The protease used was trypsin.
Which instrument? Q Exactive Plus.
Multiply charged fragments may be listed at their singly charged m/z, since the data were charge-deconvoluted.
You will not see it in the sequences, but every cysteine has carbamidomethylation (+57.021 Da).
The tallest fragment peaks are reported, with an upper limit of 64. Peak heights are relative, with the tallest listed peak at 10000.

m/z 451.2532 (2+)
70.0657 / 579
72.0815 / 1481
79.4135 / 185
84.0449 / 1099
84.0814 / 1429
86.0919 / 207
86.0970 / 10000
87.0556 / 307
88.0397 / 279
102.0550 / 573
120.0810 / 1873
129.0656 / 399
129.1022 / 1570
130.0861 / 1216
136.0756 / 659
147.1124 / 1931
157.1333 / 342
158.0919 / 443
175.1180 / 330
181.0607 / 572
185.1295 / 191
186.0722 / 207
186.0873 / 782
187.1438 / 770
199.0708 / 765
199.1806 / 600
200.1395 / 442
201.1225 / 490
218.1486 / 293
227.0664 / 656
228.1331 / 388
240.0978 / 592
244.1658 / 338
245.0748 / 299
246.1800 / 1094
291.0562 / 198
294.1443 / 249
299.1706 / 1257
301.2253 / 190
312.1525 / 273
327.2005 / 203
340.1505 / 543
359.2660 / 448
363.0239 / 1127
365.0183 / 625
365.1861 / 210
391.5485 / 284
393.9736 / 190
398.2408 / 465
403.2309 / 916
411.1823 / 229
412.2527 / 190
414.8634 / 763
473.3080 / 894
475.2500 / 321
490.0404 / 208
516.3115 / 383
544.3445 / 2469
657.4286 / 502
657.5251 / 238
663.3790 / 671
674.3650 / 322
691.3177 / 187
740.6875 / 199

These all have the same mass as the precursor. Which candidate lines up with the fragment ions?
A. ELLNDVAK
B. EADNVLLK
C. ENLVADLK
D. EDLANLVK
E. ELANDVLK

Answer D: EDLANLVK. b and y ions matched to peaks: 2 for A, 1 for B, 1 for C, 7 for D and 2 for E.

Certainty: high
Labelled peaks: 147.1124 (y1); 246.1800 (y2); 359.2660 (y3); 473.3080 (y4); 544.3445 (y5); 657.4286 (y6); 245.0748 (b2); 129.1022 (y1-18); 130.0861 (y1-17); 227.0664 (b2-18); 340.1505 (b3-18); 411.1823 (b4-18); 102.0550 (a1); 157.1333 (int LA-28); 158.0919 (int AN-28); 185.1295 (int LA); 186.0873 (int AN); 200.1395 (int NL-28); 228.1331 (int NL); 299.1706 (int LAN); 327.2005 (int NLV); 398.2408 (int ANLV); 412.2527 (int LANL); 72.0815 (immonium V); 84.0449 (immonium E-18); 84.0814 (immonium K-17); 86.0970 (immonium L/I); 87.0556 (immonium N); 88.0397 (immonium D)